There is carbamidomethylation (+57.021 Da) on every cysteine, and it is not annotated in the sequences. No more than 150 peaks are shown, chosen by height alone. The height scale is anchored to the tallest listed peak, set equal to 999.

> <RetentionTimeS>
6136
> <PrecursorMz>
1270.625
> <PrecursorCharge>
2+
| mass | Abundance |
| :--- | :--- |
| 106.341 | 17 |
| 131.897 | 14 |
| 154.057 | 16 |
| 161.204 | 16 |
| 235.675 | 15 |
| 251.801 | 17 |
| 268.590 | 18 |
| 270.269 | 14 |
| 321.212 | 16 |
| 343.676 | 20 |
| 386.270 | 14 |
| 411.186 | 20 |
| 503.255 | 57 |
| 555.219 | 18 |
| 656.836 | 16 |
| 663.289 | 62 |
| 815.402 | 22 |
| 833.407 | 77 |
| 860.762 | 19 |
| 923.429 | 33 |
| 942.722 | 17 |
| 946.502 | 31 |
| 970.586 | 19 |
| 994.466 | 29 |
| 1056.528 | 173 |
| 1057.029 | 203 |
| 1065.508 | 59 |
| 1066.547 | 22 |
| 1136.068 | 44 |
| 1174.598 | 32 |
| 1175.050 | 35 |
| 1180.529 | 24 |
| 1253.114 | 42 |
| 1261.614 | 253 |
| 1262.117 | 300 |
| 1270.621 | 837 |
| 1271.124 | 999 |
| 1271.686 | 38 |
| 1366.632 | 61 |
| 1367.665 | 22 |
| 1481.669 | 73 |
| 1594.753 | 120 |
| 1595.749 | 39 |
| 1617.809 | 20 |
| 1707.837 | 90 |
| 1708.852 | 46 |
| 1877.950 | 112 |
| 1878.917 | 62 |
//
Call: [Acetyl]-EVGTPHGIILDSVDAAFICPGSSR
How sure: strong
PTMs: acetylation on the N-terminus | Molecular formula: C110H174N30O37S | Calculated monoisotopic mass: 2539.2377 Da | Bonds covered: 11 of 23 | Organism: Homo sapiens
Peak annotations:
mz,ion
411.186,b4-H2O
503.255,y5
663.289,y6
815.402,b8-H2O
833.407,b8
923.429,y8
946.502,b9
994.466,y9
1056.528,y20++
1057.029,y20++ 13C
1065.508,y10
1174.598,b11
1180.529,y11
1261.614,parent-H2O++
1262.117,parent-H2O++ 13C
1270.621,parent++
1271.124,parent++ 13C
1366.632,y13
1481.669,y14
1594.753,y15
1595.749,y15 13C
1617.809,b16
1707.837,y16
1708.852,y16 13C
1877.950,b18

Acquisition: Species sampled: Homo sapiens. Protease used: trypsin. Fragmentation type: HCD.